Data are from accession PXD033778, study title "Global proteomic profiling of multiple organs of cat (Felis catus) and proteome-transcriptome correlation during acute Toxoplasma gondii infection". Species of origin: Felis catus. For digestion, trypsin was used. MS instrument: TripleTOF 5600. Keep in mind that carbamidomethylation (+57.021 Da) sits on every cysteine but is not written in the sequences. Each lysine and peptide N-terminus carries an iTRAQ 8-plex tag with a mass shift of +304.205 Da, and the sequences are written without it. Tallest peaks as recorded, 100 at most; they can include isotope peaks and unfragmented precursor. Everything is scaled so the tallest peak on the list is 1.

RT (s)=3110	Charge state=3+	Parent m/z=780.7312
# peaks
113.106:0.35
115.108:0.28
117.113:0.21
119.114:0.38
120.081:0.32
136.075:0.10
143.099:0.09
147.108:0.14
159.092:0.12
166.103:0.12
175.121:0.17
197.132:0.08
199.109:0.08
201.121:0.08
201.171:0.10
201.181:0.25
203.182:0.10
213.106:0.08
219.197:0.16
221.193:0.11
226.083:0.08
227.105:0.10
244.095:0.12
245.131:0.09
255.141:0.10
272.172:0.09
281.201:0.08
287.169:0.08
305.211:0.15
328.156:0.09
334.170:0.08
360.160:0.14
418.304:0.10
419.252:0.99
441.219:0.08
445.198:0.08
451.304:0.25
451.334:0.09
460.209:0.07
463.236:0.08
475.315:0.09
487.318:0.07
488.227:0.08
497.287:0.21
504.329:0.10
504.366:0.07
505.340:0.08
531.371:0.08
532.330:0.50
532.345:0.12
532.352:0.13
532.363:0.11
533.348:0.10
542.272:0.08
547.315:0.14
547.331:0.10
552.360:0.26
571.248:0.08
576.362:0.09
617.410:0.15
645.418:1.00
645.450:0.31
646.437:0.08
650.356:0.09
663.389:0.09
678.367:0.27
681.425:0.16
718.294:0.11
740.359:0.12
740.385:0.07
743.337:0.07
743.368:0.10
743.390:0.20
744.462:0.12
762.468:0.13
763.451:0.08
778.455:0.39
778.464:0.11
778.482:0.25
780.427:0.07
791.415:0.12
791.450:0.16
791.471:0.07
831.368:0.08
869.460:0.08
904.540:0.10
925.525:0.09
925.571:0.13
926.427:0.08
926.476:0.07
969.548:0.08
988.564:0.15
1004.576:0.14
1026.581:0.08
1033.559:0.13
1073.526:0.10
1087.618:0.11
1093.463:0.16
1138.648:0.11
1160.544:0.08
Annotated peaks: 175.121 y1 | 272.172 y2 | 497.287 y4 | 740.359 y6 | 1073.526 y8 | 1160.544 y9 | 419.252 b1 | 547.315 b2 | 678.367 b3 | 791.450 b4 | 904.540 b5 | 1033.559 b6 | 255.141 y2-17 | 650.356 a3 | 763.451 a4 | 159.092 imm. W | 113.106 reporter | 115.108 reporter | 117.113 reporter | 119.114 reporter
Candidate: NQMLLEFSFWNEPQPR
ID confidence: 99%
PTMs: only the fixed ones; Molecular formula: C100[13C]7H158N27[15N]O29S; Calculated monoisotopic mass: 2339.1675 Da; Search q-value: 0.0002; Source protein: NIPSNAP domain-containing protein (NIPSNAP1, A0ABI7ZCK1); Residues: 210-225; Order not fixed by the main ion series: F9-W10, N11-E12, P13-Q14